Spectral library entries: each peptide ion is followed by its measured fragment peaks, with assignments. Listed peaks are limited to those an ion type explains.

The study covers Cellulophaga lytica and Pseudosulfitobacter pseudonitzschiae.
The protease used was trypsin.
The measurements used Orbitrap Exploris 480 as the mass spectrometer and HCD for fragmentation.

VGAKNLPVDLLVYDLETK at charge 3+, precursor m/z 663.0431
* [129.103] 27 a2
* [136.076] 19 immonium Y
* [147.113] 15 y1
* [157.097] 6 b2
* [248.161] 17 y2
* [312.157] 19 PVD internal
* [340.710] 20 b7^2
* [359.193] 11 y3-H2O
* [377.203] 10 y3
* [378.164] 8 VYD internal
* [447.757] 89 b9^2
* [490.293] 27 y4
* [504.300] 28 b10^2
* [538.328] 10 PVDLL internal
* [583.358] 37 b6
* [605.319] 23 y5
* [768.378] 100 y6
* [779.478] 10 b8
* [867.445] 97 y7
* [894.506] 75 b9
* [980.529] 37 y8
* [1007.593] 38 b10
* [1120.670] 11 b11
Chance of being right: 0.99